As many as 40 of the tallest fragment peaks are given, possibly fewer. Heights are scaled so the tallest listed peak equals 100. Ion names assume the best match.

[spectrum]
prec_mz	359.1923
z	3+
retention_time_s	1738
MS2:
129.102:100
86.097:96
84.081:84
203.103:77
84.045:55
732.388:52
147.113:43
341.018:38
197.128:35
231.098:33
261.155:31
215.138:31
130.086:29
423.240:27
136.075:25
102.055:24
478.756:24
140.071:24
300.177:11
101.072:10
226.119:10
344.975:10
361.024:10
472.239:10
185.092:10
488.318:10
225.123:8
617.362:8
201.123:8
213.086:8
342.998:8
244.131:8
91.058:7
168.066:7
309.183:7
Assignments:
147.113,y1
261.155,y2
488.318,y4
617.362,y5
309.183,y5(2+)
732.388,y6
423.240,y7(2+)
231.098,b2
129.102,y1-H2O
130.086,y1-NH3
244.131,y2-NH3
300.177,y5-H2O(2+)
478.756,y8-H2O(2+)
213.086,b2-H2O
203.103,a2
472.239,internal DEKV
84.045,imm. E-H2O
84.081,imm. K-NH3
86.097,imm. L/I
102.055,imm. E
Shortlist:
1. TEIDEKVNK 0.99
Mods: none
Formula: C45H78N12O18
Theoretical neutral mass: 1074.5557 Da
Mass error: -0.6 ppm
Intensity explained: 75%
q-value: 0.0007
Precursor neutral mass: 1074.555 Da
Order taken from the database: T1-E2, K6-V7

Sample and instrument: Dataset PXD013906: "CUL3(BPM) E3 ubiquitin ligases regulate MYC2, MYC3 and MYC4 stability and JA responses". Species: Arabidopsis thaliana. Seedlings ground in liquid nitrogen, lysed in Tris/NaCl/Triton buffer; GFP-BPM6 complexes immunoprecipitated with anti-GFP µMACS microbeads (anti-HA beads as negative control), eluted in SDS buffer; LC-MS/MS on Q Exactive. Sample conditions: material: seedlings; genotype: 35S:GFP-BPM6 overexpression; extract: co-immunoprecipitation. Digested with trypsin. For these measurements the instrument was Q Exactive.